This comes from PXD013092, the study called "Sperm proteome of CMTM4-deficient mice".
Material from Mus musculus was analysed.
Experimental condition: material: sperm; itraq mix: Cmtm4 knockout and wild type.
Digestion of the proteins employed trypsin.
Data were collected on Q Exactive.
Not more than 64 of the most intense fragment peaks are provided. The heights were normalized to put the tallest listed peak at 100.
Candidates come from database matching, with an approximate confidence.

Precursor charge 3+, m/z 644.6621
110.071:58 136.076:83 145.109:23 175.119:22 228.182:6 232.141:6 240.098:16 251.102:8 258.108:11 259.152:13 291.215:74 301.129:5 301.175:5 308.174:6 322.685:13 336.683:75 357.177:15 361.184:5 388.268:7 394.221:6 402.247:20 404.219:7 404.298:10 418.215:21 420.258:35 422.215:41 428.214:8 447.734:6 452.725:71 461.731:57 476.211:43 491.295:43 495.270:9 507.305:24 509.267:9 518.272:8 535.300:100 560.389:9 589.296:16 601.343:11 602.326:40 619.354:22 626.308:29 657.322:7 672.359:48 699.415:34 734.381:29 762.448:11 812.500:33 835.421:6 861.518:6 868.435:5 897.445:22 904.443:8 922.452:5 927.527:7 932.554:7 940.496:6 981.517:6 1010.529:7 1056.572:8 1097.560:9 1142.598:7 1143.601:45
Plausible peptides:
- (+144.10)-NYLHYSLYDQAEK(+144.10) [0.99]
Monoisotopic mass: 1930.9669 Da
Precursor error: -1.2 ppm
Intensity explained: 70%
Cleavages seen: 12 of 12
Protein match: 26S proteasome non-ATPase regulatory subunit 3 (Psmd3, P14685)
Position in protein: 253-265
Species: Mus musculus
Matched peaks:
mz,ion
110.071,imm. H
136.076,imm. Y
145.109,whole tag
251.102,YS internal
259.152,b1
291.215,y1
301.129,HY internal
301.175,y4-H2O++
336.683,b4++
394.221,a2
402.247,y2-H2O
418.215,b5++
420.258,y2
422.215,b2
452.725,b6-H2O++
461.731,b6++
491.295,y3
507.305,a3
509.267,b7-H2O++
518.272,b7++
535.300,b3
601.343,y4-H2O
602.326,y4-NH3
619.354,y4
657.322,b9++
672.359,b4
734.381,y5
835.421,b5
897.445,y6
904.443,b6-H2O
922.452,b6
1010.529,y7
1097.560,y8